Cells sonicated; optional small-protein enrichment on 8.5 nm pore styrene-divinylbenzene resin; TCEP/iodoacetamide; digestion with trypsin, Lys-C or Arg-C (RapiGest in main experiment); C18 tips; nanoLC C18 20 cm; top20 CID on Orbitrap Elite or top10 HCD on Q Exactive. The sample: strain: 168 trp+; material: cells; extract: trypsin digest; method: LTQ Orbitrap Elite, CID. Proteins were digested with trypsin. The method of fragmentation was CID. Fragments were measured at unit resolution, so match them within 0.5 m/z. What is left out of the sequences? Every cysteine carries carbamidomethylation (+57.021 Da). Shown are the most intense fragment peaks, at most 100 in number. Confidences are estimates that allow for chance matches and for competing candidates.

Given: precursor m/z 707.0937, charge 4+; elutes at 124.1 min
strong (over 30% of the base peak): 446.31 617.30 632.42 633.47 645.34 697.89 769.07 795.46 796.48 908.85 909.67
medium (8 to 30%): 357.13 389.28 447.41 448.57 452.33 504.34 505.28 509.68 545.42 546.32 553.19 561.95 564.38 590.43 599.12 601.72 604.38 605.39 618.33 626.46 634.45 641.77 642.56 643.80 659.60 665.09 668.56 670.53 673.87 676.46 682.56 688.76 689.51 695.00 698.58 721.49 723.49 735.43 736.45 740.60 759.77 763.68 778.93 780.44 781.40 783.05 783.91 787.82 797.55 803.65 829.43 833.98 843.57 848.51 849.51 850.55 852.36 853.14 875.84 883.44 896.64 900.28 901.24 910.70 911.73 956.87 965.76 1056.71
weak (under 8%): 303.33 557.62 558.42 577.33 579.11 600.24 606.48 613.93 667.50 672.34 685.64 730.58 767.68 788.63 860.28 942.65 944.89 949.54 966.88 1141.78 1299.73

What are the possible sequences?
HISPGFSGILLEDIGSPHCFEIEDR
Reliability: 98%

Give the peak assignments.
y10^2 (645.34); y12^2 (730.58); y13^2 (787.82); y15^2 (908.85); y16^2 (965.76); b10^2 (505.28); b11^2 (561.95); b12^2 (626.46); b14^2 (740.60); b15^2 (769.07); b12-18^2 (617.30); y20^3 or y13-18^2 (778.93)

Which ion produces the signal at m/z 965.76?
That peak, m/z 965.76, is y16^2: the last 16 residues (LLEDIGSPHCFEIEDR), charge 2+.

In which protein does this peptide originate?
NAD-dependent malic enzyme 1 (mleA, P54572), residues 198 to 222.

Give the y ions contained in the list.
y10, y12, y13, y15 and y16.

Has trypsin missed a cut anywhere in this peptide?
Missed sites: 0.